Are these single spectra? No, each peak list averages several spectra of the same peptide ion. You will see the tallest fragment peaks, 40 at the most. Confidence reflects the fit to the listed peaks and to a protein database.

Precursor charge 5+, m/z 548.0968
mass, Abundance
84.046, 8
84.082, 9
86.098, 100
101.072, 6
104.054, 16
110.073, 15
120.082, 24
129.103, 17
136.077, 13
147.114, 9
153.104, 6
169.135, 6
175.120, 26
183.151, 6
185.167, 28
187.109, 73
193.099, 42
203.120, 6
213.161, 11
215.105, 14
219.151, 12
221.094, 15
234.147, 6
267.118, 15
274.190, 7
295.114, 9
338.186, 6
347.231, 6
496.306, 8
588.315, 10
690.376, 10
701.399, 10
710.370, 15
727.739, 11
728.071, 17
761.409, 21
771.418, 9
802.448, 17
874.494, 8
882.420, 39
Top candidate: IVN[Deamidated]PMSHLVRPDRPISPQAMAIHR
Reliability: uncertain
Lower-ranked matches: none close
Peaks accounted for: Q-NH3 immonium = 84.046; L/I immonium = 86.098; Q immonium = 101.072; M immonium = 104.054; H immonium = 110.073; y1 = 175.120; a2 = 185.167; b2 = 213.161; int SHL = 338.186; y4 = 496.306; y19^3 = 727.739; y19^3 isotope = 728.071; b21^3 = 771.418

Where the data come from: Origin (species): Escherichia coli. Fragmentation | HCD.